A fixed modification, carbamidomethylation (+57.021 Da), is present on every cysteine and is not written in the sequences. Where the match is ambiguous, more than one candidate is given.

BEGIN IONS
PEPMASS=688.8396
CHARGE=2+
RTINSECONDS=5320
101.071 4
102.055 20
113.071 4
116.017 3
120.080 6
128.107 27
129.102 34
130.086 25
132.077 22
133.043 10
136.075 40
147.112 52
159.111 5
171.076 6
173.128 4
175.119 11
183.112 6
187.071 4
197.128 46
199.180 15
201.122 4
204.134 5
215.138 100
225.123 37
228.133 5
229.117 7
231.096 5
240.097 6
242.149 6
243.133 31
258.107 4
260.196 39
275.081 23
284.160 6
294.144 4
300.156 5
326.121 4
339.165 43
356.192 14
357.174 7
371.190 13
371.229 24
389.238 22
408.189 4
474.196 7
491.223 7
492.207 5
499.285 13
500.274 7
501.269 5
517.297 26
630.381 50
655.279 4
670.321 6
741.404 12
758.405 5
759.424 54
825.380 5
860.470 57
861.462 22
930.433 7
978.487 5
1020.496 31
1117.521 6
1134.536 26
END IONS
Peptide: ELNCTELQELK
ID confidence: 99%
PTMs: only the fixed ones | Calculated mass: 1375.6653 Da | Error: -0.5 ppm | Matched intensity: 69% | Backbone bonds with an ion: 9 of 10 | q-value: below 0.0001 | Source protein: TBC1 domain family member 24 (Tbc1d24, Q3UUG6) | Protein positions: 26-36
Marked peaks:
- y1, 147.112
- y2, 260.196
- y3, 389.238
- y4, 517.297
- y5, 630.381
- y6, 759.424
- y7, 860.470
- y8, 1020.496
- y9, 1134.536
- b2, 243.133
- b3, 357.174
- y1-H2O, 129.102
- y1-NH3, 130.086
- y3-H2O, 371.229
- y4-H2O, 499.285
- y4-NH3, 500.274
- y9-NH3, 1117.521
- b2-H2O, 225.123
- b3-H2O, 339.165
- a1, 102.055
- a2, 215.138
- internal-LN, 228.133
- internal-TE, 231.096
- internal-QE-H2O, 240.097
- internal-LQ, 242.149
- internal-QE, 258.107
- internal-NC, 275.081
- internal-ELQ, 371.190
- imm(Q), 101.071
- imm(C(cam)), 133.043

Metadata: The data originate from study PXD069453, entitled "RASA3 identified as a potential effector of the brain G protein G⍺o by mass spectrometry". The biological material was derived from Mus musculus. Conditions of this sample: material: whole brain lysate immunoprecipitate; treatment: control IgG IP; extract: gel plug in-gel tryptic digest. Proteins were subjected to digestion with trypsin. Measurements were performed with Q Exactive Plus as the instrument.